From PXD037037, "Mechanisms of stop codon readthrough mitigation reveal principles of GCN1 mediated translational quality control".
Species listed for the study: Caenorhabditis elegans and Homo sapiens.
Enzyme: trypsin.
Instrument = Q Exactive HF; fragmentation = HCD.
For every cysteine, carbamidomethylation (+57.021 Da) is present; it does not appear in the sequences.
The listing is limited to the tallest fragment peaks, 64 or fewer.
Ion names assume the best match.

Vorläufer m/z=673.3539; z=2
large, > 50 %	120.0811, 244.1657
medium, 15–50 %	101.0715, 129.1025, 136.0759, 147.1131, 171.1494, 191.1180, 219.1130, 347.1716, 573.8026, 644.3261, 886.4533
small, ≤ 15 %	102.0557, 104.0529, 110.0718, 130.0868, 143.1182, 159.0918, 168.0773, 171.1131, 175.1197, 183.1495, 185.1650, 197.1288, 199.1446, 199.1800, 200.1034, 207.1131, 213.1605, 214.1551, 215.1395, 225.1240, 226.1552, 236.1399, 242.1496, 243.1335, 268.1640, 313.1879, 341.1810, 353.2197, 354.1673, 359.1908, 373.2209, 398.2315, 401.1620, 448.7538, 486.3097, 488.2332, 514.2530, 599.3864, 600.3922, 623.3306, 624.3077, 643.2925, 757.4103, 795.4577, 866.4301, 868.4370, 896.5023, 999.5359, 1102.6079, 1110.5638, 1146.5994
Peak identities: {"y1": 147.11, "y2": 244.17, "y3": 359.19, "y4": 488.23, "y6": 644.33, "y7": 757.41, "y8": 886.45, "y9": 999.54, "b2": 219.11, "b3": 347.17, "y1-H2O": 129.10, "y1-NH3": 130.09, "y2-H2O": 226.16, "y3-H2O": 341.18, "y8-H2O": 868.44, "y10-NH3": 1110.56, "a2": 191.12, "int LG-CO": 143.12, "int LG": 171.11, "int AQ": 200.10, "int QI-CO": 214.16, "int IE-CO": 215.14, "int IE-H2O": 225.12, "int QI": 242.15, "int IE": 243.13, "int AQI": 313.19, "imm(Q)": 101.07, "imm(E)": 102.06, "imm(F)": 120.08}
Possible sequences: {"FAQIELGVEDPK": "99%"}
Formula: C61H96N14O20; Calculated mass: 1344.6925 Da; Matched intensity: 65%; Backbone bonds with an ion: 9 of 11; Protein's organism: Caenorhabditis elegans; Residues whose order the peaks leave open: F1-A2, G7-V8